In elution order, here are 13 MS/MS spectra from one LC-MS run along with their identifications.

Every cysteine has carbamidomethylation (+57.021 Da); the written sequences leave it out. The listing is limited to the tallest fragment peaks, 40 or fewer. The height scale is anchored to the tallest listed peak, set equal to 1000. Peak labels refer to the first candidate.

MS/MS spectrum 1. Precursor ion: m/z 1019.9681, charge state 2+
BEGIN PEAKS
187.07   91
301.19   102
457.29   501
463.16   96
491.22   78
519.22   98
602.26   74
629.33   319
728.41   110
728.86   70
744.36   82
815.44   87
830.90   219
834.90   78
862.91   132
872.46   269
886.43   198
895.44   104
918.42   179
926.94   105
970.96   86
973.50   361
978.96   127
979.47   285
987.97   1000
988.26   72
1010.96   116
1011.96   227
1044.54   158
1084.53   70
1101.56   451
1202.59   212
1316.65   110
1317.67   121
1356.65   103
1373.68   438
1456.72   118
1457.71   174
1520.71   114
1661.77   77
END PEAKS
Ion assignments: {"301.19": "y3", "457.29": "y4", "629.33": "y6", "728.41": "y7", "815.44": "y8", "872.46": "y9", "973.50": "y10", "1044.54": "y11", "1101.56": "y12", "1316.65": "y14", "1373.68": "y15", "1520.71": "y16", "862.91": "y18++", "926.94": "y19++", "187.07": "b2", "519.22": "b5", "1084.53": "y12-NH3", "1356.65": "y15-NH3", "1456.72": "y16-CH4SO", "830.90": "y18-CH4SO++", "918.42": "y19-NH3++", "602.26": "b6-CH4SO", "491.22": "a5", "987.97": "precursor-CH4SO++", "1010.96": "precursor-H2O++", "1457.71": "y16-CH4SO isotope"}
Putative peptide: GEQGFM(ox)GNTGATGSVGDRGPK 99%
Calculated mass: 2037.9174 Da
Precursor error: +2.1 ppm
Neutral mass: 2037.922 Da
Residues whose order the peaks leave open: G1-E2, G4-F5, N8-T9, G16-D17, G19-K21

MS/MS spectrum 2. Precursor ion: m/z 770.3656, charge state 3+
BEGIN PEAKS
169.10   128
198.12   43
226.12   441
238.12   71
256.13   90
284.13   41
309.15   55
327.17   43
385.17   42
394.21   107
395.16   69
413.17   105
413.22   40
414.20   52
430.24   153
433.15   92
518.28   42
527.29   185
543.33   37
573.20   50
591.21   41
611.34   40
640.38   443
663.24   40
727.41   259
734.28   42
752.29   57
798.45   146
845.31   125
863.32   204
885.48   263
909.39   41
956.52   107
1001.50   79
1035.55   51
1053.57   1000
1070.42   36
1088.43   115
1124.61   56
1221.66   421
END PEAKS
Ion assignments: {"430.24": "y4", "543.33": "y5", "640.38": "y6", "727.41": "y7", "798.45": "y8", "885.48": "y9", "956.52": "y10", "1053.57": "y11", "527.29": "y11++", "1124.61": "y12", "1221.66": "y13", "611.34": "y13++", "591.21": "b5", "863.32": "b8", "1088.43": "b10", "413.22": "y4-NH3", "1035.55": "y11-H2O", "518.28": "y11-H2O++", "284.13": "b3-H2O", "413.17": "b4-H2O", "573.20": "b5-H2O", "845.31": "b8-H2O", "1070.42": "b10-H2O", "169.10": "internal PA", "198.12": "internal QP-CO", "226.12": "internal QP", "238.12": "internal PAS-H2O", "256.13": "internal PAS", "327.17": "internal APAS", "394.21": "internal PQPA", "433.15": "internal CSGQ"}
Putative peptide: EATECSGQPQPAPASASPLPTGR 99%
Calculated mass: 2308.0754 Da
Precursor error: -0.2 ppm
Neutral mass: 2308.075 Da
Residues whose order the peaks leave open: E1-C5, S6-Q8, P9-Q10, P20-R23

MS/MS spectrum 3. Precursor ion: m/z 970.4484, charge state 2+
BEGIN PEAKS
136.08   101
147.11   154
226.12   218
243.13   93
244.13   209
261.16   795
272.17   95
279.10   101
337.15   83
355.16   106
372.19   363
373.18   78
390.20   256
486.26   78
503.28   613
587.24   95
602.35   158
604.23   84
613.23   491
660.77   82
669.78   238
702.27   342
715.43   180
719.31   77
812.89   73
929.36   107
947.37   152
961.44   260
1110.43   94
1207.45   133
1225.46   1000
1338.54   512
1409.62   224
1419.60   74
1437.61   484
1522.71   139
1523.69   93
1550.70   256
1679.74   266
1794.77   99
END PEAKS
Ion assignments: {"147.11": "y1", "261.16": "y2", "390.20": "y3", "503.28": "y4", "602.35": "y5", "715.43": "y6", "812.89": "y14++", "587.24": "b5", "702.27": "b6", "947.37": "b9", "1110.43": "b10", "1225.46": "b11", "613.23": "b11++", "1338.54": "b12", "669.78": "b12++", "1437.61": "b13", "719.31": "b13++", "1550.70": "b14", "1679.74": "b15", "244.13": "y2-NH3", "372.19": "y3-H2O", "486.26": "y4-NH3", "929.36": "b9-H2O", "1207.45": "b11-H2O", "604.23": "b11-H2O++", "660.77": "b12-H2O++", "1419.60": "b13-H2O", "1409.62": "a13", "1522.71": "a14", "961.44": "precursor-H2O++", "243.13": "internal LE", "279.10": "internal YD", "136.08": "imm Y"}
Putative peptide: EADRDDSGTYDLVLENK 99%
Calculated mass: 1938.8807 Da
Precursor error: +0.8 ppm
Neutral mass: 1938.882 Da
Residues whose order the peaks leave open: E1-D3, R4-D5, S7-T9

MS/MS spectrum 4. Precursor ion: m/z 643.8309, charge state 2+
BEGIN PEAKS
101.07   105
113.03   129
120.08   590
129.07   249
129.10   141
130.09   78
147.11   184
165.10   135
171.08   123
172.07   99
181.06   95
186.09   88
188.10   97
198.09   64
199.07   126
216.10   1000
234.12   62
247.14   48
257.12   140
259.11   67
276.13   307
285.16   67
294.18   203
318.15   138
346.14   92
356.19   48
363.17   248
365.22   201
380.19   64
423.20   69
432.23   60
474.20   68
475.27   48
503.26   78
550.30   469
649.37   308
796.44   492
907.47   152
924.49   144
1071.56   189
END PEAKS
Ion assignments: {"147.11": "y1", "294.18": "y2", "365.22": "y3", "550.30": "y5", "649.37": "y6", "796.44": "y7", "924.49": "y8", "1071.56": "y9", "216.10": "b2", "363.17": "b3", "129.10": "y1-H2O", "130.09": "y1-NH3", "475.27": "y4-H2O", "907.47": "y8-NH3", "198.09": "b2-H2O", "199.07": "b2-NH3", "346.14": "b3-NH3", "474.20": "b4-NH3", "188.10": "a2", "186.09": "internal GQ", "247.14": "internal FV", "257.12": "internal GQA", "276.13": "internal FQ", "285.16": "internal VGQ", "356.19": "internal VGQA", "423.20": "internal FQF", "432.23": "internal QFVG", "101.07": "imm Q", "120.08": "imm F"}
Putative peptide: TNFQFVGQAFK 99%
Calculated mass: 1285.6455 Da
Precursor error: +1.3 ppm
Neutral mass: 1285.647 Da
Residues whose order the peaks leave open: T1-N2, G7-Q8

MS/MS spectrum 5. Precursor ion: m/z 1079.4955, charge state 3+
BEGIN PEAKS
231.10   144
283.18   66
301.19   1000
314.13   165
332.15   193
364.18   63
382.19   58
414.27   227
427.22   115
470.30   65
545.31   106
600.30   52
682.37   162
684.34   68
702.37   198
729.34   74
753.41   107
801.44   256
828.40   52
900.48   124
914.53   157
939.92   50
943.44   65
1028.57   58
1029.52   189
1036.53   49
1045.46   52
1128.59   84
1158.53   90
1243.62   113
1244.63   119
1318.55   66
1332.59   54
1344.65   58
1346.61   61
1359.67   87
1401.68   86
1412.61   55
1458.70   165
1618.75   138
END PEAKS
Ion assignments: {"301.19": "y3", "414.27": "y4", "545.31": "y5", "682.37": "y6", "753.41": "y7", "900.48": "y8", "1029.52": "y9", "1128.59": "y10", "1243.62": "y11", "1344.65": "y12", "1401.68": "y13", "1458.70": "y14", "1332.59": "y25++", "231.10": "b2", "332.15": "b3", "702.37": "b6", "801.44": "b7", "914.53": "b8", "1028.57": "b9", "1244.63": "b11", "1359.67": "b12", "1618.75": "b15", "1346.61": "b25++", "283.18": "y3-H2O", "314.13": "b3-H2O", "427.22": "b4-H2O", "382.19": "internal HML", "470.30": "internal IKEV"}
Putative peptide: TETIKEVINSEDGSDCGGTDVEFAHMLPGK 99%
Calculated mass: 3235.4649 Da
Precursor error: -0.1 ppm
Neutral mass: 3235.465 Da
Residues whose order the peaks leave open: T1-E2, I4-K5, S10-E11, G13-D15, P28-K30

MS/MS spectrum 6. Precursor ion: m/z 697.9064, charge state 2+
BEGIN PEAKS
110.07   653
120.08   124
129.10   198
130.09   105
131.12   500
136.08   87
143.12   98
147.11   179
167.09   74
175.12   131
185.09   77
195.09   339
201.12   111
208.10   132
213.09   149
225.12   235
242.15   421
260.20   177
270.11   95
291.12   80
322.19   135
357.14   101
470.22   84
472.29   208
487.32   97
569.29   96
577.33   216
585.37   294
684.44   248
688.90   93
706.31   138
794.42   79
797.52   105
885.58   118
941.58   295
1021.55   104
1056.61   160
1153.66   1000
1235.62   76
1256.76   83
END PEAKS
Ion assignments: {"175.12": "y1", "472.29": "y4", "585.37": "y5", "684.44": "y6", "797.52": "y7", "941.58": "y9", "1056.61": "y10", "1153.66": "y11", "577.33": "y11++", "242.15": "b2", "225.12": "b2-NH3", "688.90": "precursor-H2O++", "185.09": "internal SP", "201.12": "internal SL", "213.09": "internal PD", "270.11": "internal PDG", "357.14": "internal PDGS", "470.22": "internal PDGSL", "569.29": "internal PDGSLV"}
Putative peptide: LQPDGSLVISPLR 99%
Calculated mass: 1393.7929 Da
Precursor error: +3.8 ppm
Neutral mass: 1393.798 Da
Residues whose order the peaks leave open: L1-Q2, G5-S6, S10-L12

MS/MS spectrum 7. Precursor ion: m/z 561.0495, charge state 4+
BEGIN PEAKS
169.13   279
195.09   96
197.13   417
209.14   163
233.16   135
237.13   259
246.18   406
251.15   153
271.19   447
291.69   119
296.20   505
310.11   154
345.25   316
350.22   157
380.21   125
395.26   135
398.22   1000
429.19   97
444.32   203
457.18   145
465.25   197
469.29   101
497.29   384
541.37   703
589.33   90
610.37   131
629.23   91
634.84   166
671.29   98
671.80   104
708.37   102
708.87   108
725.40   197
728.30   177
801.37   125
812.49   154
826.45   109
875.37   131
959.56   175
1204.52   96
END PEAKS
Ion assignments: {"246.18": "y2", "345.25": "y3", "444.32": "y4", "541.37": "y5", "271.19": "y5++", "812.49": "y8", "959.56": "y9", "634.84": "y12++", "708.37": "y13++", "398.22": "b3", "497.29": "b4", "610.37": "b5", "725.40": "b6", "826.45": "b7", "801.37": "b14++", "380.21": "b3-H2O", "233.16": "a2", "469.29": "a4", "169.13": "internal VP-CO", "195.09": "internal GH", "197.13": "internal VP", "209.14": "internal HV-CO", "237.13": "internal HV", "251.15": "internal LH", "296.20": "internal VPV", "310.11": "internal DGH", "350.22": "internal LHV", "395.26": "internal VPVV", "457.18": "internal FDGH", "465.25": "internal HVLD", "708.87": "y13++ isotope"}
Putative peptide: FLHVLDTFDGHFDGVPVVVK 99%
Calculated mass: 2240.1630 Da
Precursor error: +2.6 ppm
Neutral mass: 2240.169 Da
Residues whose order the peaks leave open: F1-H3, D9-H11, D13-G14, V19-K20

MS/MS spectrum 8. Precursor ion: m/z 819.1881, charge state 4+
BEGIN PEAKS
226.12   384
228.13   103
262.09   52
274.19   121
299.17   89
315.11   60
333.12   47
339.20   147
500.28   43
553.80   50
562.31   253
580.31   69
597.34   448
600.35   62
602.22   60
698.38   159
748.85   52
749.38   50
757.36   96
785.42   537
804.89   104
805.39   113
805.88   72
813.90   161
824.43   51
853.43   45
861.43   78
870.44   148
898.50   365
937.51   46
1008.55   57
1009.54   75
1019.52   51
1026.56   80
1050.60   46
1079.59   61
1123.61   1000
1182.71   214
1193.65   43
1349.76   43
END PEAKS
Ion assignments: {"274.19": "y2", "500.28": "y4", "597.34": "y5", "299.17": "y5++", "698.38": "y6", "785.42": "y7", "898.50": "y8", "1026.56": "y9", "1123.61": "y10", "562.31": "y10++", "262.09": "b2", "333.12": "b3", "757.36": "b15++", "813.90": "b16++", "870.44": "b17++", "1019.52": "b20++", "580.31": "y5-NH3", "1008.55": "y9-H2O", "1009.54": "y9-NH3", "553.80": "y10-NH3++", "315.11": "b3-H2O", "602.22": "b6-NH3", "748.85": "b15-NH3++", "804.89": "b16-H2O++", "805.39": "b16-NH3++", "861.43": "b17-H2O++", "226.12": "internal PQ", "228.13": "internal VQ", "339.20": "internal LPQ"}
Putative peptide: CTATNAAGTTQSHVLLLVQALPQISTPPEVR 90%
Calculated mass: 3272.7187 Da
Precursor error: +1.4 ppm
Neutral mass: 3272.723 Da
Residues whose order the peaks leave open: C1-T2, T4-L15, V18-A20, P28-E29, V30-R31

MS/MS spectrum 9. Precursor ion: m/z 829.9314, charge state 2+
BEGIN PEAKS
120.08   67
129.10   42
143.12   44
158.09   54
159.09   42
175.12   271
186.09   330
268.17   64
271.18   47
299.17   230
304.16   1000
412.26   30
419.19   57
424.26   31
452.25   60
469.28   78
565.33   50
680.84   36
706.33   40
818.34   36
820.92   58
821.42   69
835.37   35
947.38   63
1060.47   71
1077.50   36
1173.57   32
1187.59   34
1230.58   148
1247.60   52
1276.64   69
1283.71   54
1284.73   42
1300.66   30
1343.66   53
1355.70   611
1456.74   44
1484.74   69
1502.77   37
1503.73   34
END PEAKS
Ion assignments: {"175.12": "y1", "1247.60": "y10", "680.84": "y11++", "299.17": "b3", "412.26": "b4", "1300.66": "b11", "1484.74": "b13", "158.09": "y1-NH3", "1230.58": "y10-NH3", "1343.66": "y11-NH3", "271.18": "a3", "1456.74": "a13", "820.92": "precursor-H2O++", "821.42": "precursor-NH3++"}
Putative peptide: QVALRSCNQSRPSR 90%
Calculated mass: 1657.8431 Da
Precursor error: +3.1 ppm
Neutral mass: 1657.848 Da
Residues whose order the peaks leave open: Q1-A3, R5-R11, P12-S13

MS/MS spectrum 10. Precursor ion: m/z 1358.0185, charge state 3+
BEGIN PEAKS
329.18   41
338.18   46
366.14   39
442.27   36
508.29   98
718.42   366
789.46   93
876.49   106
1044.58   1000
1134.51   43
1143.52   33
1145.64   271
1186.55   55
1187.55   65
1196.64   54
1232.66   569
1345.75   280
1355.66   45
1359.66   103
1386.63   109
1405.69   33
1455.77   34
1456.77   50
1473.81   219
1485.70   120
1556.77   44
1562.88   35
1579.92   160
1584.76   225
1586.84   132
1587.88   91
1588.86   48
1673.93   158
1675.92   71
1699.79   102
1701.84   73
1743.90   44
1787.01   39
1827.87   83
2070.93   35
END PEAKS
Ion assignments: {"338.18": "y2", "508.29": "y4", "718.42": "y6", "789.46": "y7", "876.49": "y8", "1044.58": "y10", "1145.64": "y11", "1232.66": "y12", "1345.75": "y13", "1473.81": "y14", "1673.93": "y16", "1787.01": "y17", "1186.55": "b11", "1386.63": "b13", "1485.70": "b14", "1584.76": "b15", "1699.79": "b16", "1827.87": "b17", "2070.93": "b19", "1143.52": "b21++", "1456.77": "y14-NH3", "1134.51": "b21-H2O++", "1556.77": "a15", "329.18": "internal NTL", "442.27": "internal LSLQ", "1187.55": "b11 isotope"}
Putative peptide: LSDAAEEGAWRAEVVDQQDNTLSLQLSTPASAPIGLYR 99%
Calculated mass: 4071.0185 Da
Precursor error: +3.7 ppm
Neutral mass: 4071.034 Da
Residues whose order the peaks leave open: L1-R11, A12-E13, Q18-D19, N20-T21, S23-L24, P29-A30, P33-I34, G35-L36, Y37-R38

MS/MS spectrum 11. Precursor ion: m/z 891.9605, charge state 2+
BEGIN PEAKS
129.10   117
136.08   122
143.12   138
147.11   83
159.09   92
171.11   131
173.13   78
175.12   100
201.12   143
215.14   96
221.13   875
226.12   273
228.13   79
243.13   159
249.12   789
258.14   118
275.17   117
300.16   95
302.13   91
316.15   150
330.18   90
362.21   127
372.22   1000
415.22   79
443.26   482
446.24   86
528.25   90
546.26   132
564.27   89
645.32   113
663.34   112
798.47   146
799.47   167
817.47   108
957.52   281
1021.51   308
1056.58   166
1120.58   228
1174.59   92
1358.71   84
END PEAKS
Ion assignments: {"147.11": "y1", "275.17": "y2", "372.22": "y3", "443.26": "y4", "1021.51": "y9", "1120.58": "y10", "249.12": "b2", "362.21": "b3", "564.27": "b5", "663.34": "b6", "129.10": "y1-H2O", "258.14": "y2-NH3", "957.52": "y9-CH4SO", "1056.58": "y10-CH4SO", "546.26": "b5-H2O", "645.32": "b6-H2O", "221.13": "a2", "173.13": "internal LS-CO", "201.12": "internal LS", "226.12": "internal PQ", "228.13": "internal NI", "302.13": "internal SDV", "316.15": "internal LSD", "415.22": "internal LSDV"}
Putative peptide: TFLSDVVGM(ox)FNIAPQK 99%
Calculated mass: 1781.9022 Da
Precursor error: +2.4 ppm
Neutral mass: 1781.906 Da
Residues whose order the peaks leave open: T1-F2, S4-D5, G8-I12

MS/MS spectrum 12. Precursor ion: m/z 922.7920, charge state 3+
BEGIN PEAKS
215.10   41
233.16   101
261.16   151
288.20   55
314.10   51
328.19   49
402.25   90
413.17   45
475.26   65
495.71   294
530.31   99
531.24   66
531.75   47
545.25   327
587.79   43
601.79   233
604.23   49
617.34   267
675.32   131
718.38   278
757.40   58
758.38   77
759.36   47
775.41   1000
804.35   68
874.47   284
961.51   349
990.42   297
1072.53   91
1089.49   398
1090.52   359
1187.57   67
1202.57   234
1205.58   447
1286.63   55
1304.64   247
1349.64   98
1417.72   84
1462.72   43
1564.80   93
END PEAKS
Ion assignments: {"288.20": "y2", "402.25": "y3", "530.31": "y4", "617.34": "y5", "718.38": "y6", "775.41": "y7", "874.47": "y8", "961.51": "y9", "1205.58": "y11", "1304.64": "y12", "1417.72": "y13", "1564.80": "y14", "804.35": "b7", "990.42": "b9", "495.71": "b9++", "1089.49": "b10", "545.25": "b10++", "1202.57": "b11", "601.79": "b11++", "1349.64": "b12", "675.32": "b12++", "1462.72": "b13", "757.40": "y7-H2O", "758.38": "y7-NH3", "1072.53": "y10-H2O", "1187.57": "y11-H2O", "1286.63": "y12-H2O", "215.10": "internal DV", "233.16": "internal IF-CO", "261.16": "internal IF", "328.19": "internal DVI", "475.26": "internal DVIF"}
Putative peptide: ACEKDSLADVIFLVDESVGTSQNLR 99%
Calculated mass: 2765.3542 Da
Precursor error: -0.0 ppm
Neutral mass: 2765.354 Da
Residues whose order the peaks leave open: A1-L7, A8-D9, D15-E16, L24-R25

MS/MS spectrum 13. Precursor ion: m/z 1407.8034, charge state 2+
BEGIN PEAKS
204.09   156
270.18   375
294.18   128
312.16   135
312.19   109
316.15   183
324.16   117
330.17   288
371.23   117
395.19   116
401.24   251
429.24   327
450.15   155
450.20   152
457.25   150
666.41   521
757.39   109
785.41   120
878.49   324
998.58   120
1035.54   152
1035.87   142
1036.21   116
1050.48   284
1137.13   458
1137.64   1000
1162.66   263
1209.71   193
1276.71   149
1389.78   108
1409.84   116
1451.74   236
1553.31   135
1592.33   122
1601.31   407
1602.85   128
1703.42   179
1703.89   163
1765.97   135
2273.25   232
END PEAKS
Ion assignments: {"294.18": "y2", "457.25": "y3", "785.41": "y6", "1209.71": "y10", "1409.84": "y12", "2273.25": "y20", "1137.13": "y20++", "330.17": "b3", "429.24": "b4", "312.16": "b3-H2O", "401.24": "a4", "316.15": "internal TDV", "324.16": "internal PPE", "395.19": "internal PPEA", "1137.64": "y20++ isotope"}
Putative peptide: ITDVIPPEAINELTVLVLVNTIYFK 90%
Calculated mass: 2813.5830 Da
Precursor error: +3.3 ppm
Neutral mass: 2813.592 Da
Residues whose order the peaks leave open: I1-D3, P6-L13, T14-V15, L16-V19, N20-I22, F24-K25

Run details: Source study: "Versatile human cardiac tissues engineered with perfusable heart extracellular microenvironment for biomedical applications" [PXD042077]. The sample was prepared from Sus scrofa domesticus. Sample conditions: material: decellularized heart extracellular matrix hydrogel. Protease: trypsin. The instrument in this experiment was Q Exactive HF; ions were fragmented by HCD.